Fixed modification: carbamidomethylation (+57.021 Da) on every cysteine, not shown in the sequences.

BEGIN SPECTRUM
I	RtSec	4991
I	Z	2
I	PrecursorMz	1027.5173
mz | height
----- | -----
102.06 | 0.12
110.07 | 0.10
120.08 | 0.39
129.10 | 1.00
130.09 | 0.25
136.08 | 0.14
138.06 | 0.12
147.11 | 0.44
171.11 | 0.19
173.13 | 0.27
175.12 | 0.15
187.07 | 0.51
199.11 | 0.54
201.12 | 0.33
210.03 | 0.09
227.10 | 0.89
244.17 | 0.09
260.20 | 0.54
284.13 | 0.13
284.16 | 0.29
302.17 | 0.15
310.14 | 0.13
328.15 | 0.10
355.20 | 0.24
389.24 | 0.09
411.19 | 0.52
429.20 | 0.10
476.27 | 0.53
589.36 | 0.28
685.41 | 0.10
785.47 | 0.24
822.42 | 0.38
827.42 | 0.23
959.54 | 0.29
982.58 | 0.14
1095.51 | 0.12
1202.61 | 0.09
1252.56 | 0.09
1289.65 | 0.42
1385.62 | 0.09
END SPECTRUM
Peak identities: {"147.11": "y1 +K", "260.20": "y2 +L", "389.24": "y3 +E", "476.27": "y4 +S", "589.36": "y5 +L", "785.47": "y7 +PV", "959.54": "y9 +SS", "1202.61": "y11 +QD", "1289.65": "y12 +S", "822.42": "y15^2 +PEK", "411.19": "b4", "1095.51": "b10", "129.10": "y1-18", "130.09": "y1-17", "284.13": "internal-GEP", "284.16": "internal-SPV", "355.20": "internal-PEK", "102.06": "E immonium"}
First choice: [Gln->pyro-Glu]-QLGEPEKSQDSSPVLSELK
Confidence: 99%
Alternatives: none
Mods: cyclisation to pyroglutamate on the N-terminus
Chemical formula: C88H144N22O34
Calculated mass: 2053.0215 Da
Error: -0.7 ppm
Backbone bonds with an ion: 10 of 18

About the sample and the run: Biological source: Homo sapiens. The sample: material: purified centrosomes; extract: centrosome fraction; method: nanoLC-MS/MS, Q Exactive. The enzyme used for digestion was trypsin. The spectra were recorded with HCD fragmentation.